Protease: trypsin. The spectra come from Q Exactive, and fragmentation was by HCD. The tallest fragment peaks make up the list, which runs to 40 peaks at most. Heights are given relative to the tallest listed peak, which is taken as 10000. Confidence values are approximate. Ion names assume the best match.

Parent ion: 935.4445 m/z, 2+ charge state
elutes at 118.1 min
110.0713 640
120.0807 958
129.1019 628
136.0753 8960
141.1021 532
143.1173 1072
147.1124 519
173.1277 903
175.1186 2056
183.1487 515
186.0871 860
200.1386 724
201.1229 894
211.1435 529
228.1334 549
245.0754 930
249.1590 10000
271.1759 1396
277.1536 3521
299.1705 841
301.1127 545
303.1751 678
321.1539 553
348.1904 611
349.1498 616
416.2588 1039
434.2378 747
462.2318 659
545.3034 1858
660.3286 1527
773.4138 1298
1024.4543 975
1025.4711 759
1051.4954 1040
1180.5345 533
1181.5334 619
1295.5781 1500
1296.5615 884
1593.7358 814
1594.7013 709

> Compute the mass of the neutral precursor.
1868.874 Da. Working: subtract the proton mass 1.00728 from the m/z, then multiply by 2.

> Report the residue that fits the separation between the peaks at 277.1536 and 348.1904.
The interval measures 71.0368 and matches alanine (A), residue mass 71.0371.

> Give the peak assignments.
m/z 175.1186: y1
m/z 303.1751: y2
m/z 416.2588: y3
m/z 545.3034: y4
m/z 660.3286: y5
m/z 773.4138: y6
m/z 1051.4954: y8
m/z 1180.5345: y9
m/z 1295.5781: y10
m/z 1593.7358: y14
m/z 277.1536: b2
m/z 348.1904: b3
m/z 462.2318: b5
m/z 249.1590: a2
m/z 434.2378: a5
m/z 186.0871: internal AGG
m/z 228.1334: internal GGI
m/z 245.0754: internal DE
m/z 299.1705: internal IAGG
m/z 136.0753: Y immonium
m/z 1181.5334: y9 isotope

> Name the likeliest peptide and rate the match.
YIAGGIDEDYLDELQR [very strong]